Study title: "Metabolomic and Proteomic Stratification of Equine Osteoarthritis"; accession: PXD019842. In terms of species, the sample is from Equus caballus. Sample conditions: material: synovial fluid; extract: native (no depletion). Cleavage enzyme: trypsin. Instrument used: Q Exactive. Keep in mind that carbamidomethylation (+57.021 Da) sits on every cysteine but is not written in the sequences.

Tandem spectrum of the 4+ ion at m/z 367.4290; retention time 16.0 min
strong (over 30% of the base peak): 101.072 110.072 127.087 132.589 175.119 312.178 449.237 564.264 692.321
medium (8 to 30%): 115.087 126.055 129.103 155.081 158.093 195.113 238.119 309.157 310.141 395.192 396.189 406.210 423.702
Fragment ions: {"175.12": "y1+ +R", "312.18": "y2+ +H", "449.24": "y3+ +H", "564.26": "y4+ +D", "692.32": "y5+ +Q", "395.19": "y6++ +P", "423.70": "y7++ +G", "195.11": "b2+ +PP", "406.21": "b4+ +PN", "158.09": "y1-NH3+", "127.09": "int(GP-CO)", "155.08": "int(GP)", "309.16": "int(PPN)", "396.19": "int(PPNS)", "101.07": "imm(Q)", "110.07": "imm(H)"}
Proposed sequence: PPPNSQGPQDHHR, 99%
Molecular formula: C61H91N23O20
Calculated monoisotopic mass: 1465.6811 Da
Precursor error: +4.0 ppm
Bonds covered: 9 of 12
Source protein: Histidine-rich glycoprotein (hrg, A0A915VF08)
Residues: 400-412
Specificity: one end was not made by the enzyme
Order not fixed by the main ion series: P3-N4, S5-Q6